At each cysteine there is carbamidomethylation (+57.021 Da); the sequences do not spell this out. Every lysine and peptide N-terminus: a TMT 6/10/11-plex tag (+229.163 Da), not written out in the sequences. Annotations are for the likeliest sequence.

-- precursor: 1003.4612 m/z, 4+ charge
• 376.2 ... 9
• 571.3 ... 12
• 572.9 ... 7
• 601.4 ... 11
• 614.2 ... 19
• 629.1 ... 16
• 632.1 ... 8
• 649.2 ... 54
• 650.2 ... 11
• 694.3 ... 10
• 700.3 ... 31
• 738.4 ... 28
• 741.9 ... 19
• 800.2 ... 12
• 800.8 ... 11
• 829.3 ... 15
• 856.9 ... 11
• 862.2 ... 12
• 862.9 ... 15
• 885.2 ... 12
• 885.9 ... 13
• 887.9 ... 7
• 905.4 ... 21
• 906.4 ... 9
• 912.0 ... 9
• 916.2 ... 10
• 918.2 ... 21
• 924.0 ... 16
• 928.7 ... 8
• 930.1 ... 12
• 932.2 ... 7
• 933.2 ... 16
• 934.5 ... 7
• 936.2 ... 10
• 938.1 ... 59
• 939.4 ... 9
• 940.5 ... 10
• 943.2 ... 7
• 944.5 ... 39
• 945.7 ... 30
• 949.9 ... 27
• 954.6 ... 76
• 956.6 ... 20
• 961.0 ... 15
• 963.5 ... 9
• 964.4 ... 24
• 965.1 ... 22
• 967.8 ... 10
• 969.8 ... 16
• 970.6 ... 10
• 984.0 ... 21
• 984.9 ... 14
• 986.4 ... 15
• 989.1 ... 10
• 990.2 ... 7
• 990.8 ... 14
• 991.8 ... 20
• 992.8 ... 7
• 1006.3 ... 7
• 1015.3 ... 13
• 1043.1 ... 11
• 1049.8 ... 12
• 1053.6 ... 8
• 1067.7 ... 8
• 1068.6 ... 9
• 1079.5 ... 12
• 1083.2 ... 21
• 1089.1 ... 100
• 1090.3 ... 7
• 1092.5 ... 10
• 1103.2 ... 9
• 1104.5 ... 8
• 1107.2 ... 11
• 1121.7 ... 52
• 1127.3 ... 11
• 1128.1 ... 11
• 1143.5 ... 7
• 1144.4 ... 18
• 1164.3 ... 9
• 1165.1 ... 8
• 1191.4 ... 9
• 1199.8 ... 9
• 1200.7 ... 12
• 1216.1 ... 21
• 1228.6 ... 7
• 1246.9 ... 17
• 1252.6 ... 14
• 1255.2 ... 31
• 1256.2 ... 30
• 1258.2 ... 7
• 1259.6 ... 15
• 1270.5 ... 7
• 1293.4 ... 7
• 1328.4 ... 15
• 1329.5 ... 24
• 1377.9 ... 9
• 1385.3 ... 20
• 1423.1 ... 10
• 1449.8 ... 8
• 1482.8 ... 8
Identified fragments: 649.2 = y6 | 1006.3 = y7 +K | 1143.5 = y8 +H | 1482.8 = y11 +PEI | 1049.8 = y14²⁺ +EEK | 1107.2 = y15²⁺ +D | 1293.4 = y19²⁺ | 571.3 = b3 +NQV | 700.3 = b4 +E | 829.3 = b5 +E | 944.5 = b6 +D | 1015.3 = b7 +A | 1144.4 = b8 +E | 1259.6 = b9 +D | 1121.7 = b23³⁺ | 632.1 = y6-NH3 | 1449.8 = y22-H3PO4²⁺ | 1328.4 = b10-H3PO4 | 1216.1 = b18-H3PO4²⁺ | 1089.1 = b23-H3PO4³⁺ | 650.2 = y6 isotope
Suggested sequence: NQVEEDAEDS(ph)GEADDEEKPEIHKPGQNSF
How sure: almost certain
Not ruled out: none
Mods: phosphorylation on S10; Theoretical neutral mass: 4009.8311 Da; Precursor mass error: -3.8 ppm; Share of listed intensity explained: 29%; Bond coverage: 14 of 28; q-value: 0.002; Protein's organism: Homo sapiens; Precursor neutral mass: 4009.816 Da; Order not fixed by the main ion series: N1-V3, G11-D14, E16-K18, P19-I21, P24-F29

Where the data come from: organism=Homo sapiens. Sample details: strain: HEK293T; material: cells; extract: phosphopeptide enrichment (Fe-NTA); fraction: 3. Enzymatic digestion was performed using trypsin. Fragment spectra were generated by CID and measured on Orbitrap Fusion Lumos. Fragment m/z values are accurate only to about 0.5.